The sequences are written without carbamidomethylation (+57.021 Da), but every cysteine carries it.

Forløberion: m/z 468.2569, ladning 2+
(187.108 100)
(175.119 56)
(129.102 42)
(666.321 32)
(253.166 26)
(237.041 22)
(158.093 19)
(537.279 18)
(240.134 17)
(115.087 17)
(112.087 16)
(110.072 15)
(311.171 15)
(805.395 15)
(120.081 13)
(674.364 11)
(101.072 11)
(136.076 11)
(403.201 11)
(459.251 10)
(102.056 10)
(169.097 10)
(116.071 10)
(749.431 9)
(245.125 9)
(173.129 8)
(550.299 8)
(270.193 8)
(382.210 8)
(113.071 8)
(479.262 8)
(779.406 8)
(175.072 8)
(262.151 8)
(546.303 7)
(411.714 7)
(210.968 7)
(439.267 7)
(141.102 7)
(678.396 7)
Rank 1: LREFQSR, confident
Elemental formula: C40H66N14O12
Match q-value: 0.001
Observed mass: 934.499 Da
Peaks accounted for: 101.072 -> imm Q, 102.056 -> imm E, 112.087 -> imm R-NH3, 120.081 -> imm F, 158.093 -> y1-NH3, 175.119 -> y1, 245.125 -> y2-NH3, 253.166 -> b2-NH3, 262.151 -> y2, 270.193 -> b2, 382.210 -> b3-NH3, 403.201 -> y6-NH3²⁺, 411.714 -> y6²⁺, 459.251 -> p-H2O²⁺, 537.279 -> y4, 546.303 -> b4, 666.321 -> y5, 674.364 -> b5, 805.395 -> y6-NH3

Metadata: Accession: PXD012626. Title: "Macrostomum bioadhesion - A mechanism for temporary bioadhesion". Sample from Macrostomum lignano. Recorded for this sample: strain: DV1. Proteins were proteolysed with trypsin. Spectra were acquired by HCD fragmentation; the instrument was Q Exactive.